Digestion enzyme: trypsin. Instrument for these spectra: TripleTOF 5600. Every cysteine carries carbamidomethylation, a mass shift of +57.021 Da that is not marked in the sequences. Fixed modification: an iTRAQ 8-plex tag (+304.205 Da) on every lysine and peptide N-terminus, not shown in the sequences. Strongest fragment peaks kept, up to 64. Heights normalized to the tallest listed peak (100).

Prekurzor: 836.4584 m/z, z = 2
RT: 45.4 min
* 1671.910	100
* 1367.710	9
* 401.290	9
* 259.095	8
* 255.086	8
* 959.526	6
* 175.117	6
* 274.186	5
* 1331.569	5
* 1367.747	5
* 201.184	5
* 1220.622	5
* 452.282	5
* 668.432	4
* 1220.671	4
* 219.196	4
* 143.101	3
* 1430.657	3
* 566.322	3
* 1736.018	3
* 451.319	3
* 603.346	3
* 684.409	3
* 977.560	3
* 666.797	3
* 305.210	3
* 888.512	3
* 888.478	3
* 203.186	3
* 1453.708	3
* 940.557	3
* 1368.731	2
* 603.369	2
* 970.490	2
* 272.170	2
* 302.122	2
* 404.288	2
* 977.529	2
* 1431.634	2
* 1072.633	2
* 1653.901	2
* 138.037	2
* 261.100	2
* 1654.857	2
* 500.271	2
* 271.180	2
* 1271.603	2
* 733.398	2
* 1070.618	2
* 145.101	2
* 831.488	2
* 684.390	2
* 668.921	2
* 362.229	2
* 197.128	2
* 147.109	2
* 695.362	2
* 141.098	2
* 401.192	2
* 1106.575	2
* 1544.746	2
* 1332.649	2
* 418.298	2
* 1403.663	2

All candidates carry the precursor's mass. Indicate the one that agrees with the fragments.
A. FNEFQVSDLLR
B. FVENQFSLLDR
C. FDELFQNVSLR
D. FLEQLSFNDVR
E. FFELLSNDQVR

The answer is A, FNEFQVSDLLR. Series b and y, matched ions: 11 for A, 4 for B, 3 for C, 4 for D and 4 for E.

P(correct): 99%
Marked peaks:
- y1, 175.12
- y3, 401.29
- y5, 603.35
- y8, 977.53
- y9, 1106.58
- y10, 1220.62
- b1, 452.28
- b2, 566.32
- b3, 695.36
- b5, 970.49
- b8, 1271.60
- y2-NH3, 271.18
- y6-H2O, 684.41
- y8-H2O, 959.53
- tag ion, 305.21